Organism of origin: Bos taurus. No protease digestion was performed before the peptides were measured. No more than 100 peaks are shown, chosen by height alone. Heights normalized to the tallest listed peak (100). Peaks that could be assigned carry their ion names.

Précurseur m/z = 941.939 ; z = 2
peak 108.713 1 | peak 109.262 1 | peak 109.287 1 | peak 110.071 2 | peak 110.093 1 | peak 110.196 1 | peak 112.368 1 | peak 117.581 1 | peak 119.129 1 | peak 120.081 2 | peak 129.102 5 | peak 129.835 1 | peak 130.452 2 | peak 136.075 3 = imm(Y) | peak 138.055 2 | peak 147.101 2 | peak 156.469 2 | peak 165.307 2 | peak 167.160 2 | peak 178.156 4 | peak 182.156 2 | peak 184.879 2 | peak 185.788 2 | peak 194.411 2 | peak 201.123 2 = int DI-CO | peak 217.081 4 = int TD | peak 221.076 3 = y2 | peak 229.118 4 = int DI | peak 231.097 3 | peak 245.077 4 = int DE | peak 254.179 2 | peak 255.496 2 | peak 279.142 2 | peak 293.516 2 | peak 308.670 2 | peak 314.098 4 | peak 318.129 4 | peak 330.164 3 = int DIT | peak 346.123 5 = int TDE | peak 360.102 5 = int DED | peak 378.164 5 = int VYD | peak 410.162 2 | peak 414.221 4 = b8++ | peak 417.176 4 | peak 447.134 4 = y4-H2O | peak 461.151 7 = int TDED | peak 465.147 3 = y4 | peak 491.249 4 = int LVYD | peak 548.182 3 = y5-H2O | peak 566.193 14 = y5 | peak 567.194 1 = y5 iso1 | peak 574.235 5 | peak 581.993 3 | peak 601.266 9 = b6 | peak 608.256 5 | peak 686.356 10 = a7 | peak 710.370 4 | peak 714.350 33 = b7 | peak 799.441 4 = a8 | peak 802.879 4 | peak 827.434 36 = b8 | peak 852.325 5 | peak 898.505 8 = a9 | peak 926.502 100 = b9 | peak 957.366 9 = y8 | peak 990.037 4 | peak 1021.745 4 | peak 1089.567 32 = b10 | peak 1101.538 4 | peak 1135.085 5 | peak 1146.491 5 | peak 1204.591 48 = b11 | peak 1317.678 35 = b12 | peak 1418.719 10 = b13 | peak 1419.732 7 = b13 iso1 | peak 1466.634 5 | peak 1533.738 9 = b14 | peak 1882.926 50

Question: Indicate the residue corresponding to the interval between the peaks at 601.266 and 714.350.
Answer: The gap amounts to 113.084; the matching residue is leucine or isoleucine (L/I) at residue mass 113.084.

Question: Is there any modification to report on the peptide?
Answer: The answer is no.

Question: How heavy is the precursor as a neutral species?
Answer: Mass (neutral) 1881.863 Da, computed as (m/z − 1.00728) × 2.

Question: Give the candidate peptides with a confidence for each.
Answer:
  RDSNGAILVYDITDEDS (99%)

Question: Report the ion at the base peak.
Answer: That's b9 at m/z 926.502, in other words the first 9 residues (RDSNGAILV), charge 1+.

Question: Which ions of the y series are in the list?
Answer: y2, y4, y5 and y8.